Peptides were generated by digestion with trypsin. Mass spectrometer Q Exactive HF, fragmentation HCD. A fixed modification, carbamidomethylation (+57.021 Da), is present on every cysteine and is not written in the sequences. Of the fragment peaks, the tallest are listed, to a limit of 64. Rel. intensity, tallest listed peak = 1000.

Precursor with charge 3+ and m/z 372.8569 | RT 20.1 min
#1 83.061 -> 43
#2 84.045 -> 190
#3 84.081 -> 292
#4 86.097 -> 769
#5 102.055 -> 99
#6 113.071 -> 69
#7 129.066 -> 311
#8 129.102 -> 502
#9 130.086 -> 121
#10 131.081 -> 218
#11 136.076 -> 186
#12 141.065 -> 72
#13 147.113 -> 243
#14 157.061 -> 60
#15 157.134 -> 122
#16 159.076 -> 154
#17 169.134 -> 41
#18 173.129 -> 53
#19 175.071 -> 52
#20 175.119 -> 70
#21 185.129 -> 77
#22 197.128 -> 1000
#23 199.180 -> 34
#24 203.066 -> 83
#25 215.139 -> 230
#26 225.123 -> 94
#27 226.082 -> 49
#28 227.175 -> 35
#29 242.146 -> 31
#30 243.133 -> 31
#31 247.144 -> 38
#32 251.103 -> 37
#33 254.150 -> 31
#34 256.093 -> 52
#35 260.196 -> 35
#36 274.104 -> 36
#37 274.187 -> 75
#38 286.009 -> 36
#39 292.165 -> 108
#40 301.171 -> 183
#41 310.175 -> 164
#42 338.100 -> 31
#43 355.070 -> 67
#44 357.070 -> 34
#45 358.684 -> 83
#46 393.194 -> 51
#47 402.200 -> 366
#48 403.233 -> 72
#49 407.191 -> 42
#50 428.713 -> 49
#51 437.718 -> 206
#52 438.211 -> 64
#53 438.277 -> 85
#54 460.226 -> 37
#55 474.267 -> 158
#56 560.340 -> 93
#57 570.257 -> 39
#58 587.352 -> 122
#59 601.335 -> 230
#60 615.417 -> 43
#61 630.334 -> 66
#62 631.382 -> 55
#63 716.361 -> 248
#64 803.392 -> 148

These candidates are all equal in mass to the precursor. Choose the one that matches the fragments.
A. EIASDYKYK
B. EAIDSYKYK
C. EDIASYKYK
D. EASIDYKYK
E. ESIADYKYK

Choose A, EIASDYKYK.

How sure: 99%
Annotation: 84.045 E-H2O immonium, 84.081 K-NH3 immonium, 86.097 L/I immonium, 102.055 a1, 129.102 y1-H2O, 130.086 y1-NH3, 131.081 internal AS-CO, 136.076 Y immonium, 141.065 internal AS-H2O, 147.113 y1, 157.134 internal IA-CO, 159.076 internal AS, 175.071 internal SD-CO, 185.129 internal IA, 203.066 internal SD, 215.139 a2, 225.123 b2-H2O, 243.133 b2, 256.093 internal ASD-H2O, 274.104 internal ASD, 292.165 y2-H2O, 301.171 y4^2+, 310.175 y2, 358.684 y5^2+, 393.194 y6-H2O^2+, 402.200 y6^2+, 407.191 internal DYK, 428.713 y7-H2O^2+, 437.718 y7^2+, 570.257 internal DYKY, 601.335 y4, 716.361 y5, 803.392 y6